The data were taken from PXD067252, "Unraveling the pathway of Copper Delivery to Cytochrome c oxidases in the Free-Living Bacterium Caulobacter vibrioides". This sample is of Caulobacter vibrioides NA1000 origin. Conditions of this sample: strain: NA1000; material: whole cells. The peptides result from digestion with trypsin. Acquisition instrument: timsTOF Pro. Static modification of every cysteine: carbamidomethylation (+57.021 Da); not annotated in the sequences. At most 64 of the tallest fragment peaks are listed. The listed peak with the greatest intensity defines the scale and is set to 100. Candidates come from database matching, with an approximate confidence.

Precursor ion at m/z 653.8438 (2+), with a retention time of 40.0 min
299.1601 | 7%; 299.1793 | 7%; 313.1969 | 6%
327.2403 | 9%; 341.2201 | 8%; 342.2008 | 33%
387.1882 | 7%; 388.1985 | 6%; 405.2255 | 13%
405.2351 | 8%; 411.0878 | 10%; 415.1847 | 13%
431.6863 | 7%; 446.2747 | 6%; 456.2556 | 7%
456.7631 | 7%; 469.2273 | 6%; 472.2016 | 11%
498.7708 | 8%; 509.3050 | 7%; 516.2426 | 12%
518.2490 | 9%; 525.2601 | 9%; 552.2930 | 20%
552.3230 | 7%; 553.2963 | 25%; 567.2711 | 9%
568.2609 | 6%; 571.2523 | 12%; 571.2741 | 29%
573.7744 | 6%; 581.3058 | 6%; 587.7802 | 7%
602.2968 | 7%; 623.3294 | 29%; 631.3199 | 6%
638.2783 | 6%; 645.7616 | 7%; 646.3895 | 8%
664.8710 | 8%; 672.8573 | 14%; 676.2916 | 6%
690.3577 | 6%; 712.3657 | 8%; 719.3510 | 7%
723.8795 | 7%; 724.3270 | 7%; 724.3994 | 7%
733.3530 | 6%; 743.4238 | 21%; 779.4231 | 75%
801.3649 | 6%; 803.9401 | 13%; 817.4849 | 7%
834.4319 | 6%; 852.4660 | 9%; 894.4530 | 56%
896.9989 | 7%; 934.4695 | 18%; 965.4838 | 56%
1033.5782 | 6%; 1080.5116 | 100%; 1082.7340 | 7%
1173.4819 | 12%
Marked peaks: 342.2008 (b3); 388.1985 (y3-NH3); 405.2255 (y3); 552.2930 (y4); 567.2711 (b6-H2O); 623.3294 (y5); 779.4231 (y7); 894.4530 (y8); 965.4838 (y9); 1080.5116 (y10)
Match: ILDADGVAFVMR
Posterior probability: 0.99
Alternative assignments: none found
Calculated monoisotopic mass: 1305.6751 Da | Intensity explained: 45% | Species: Caulobacter vibrioides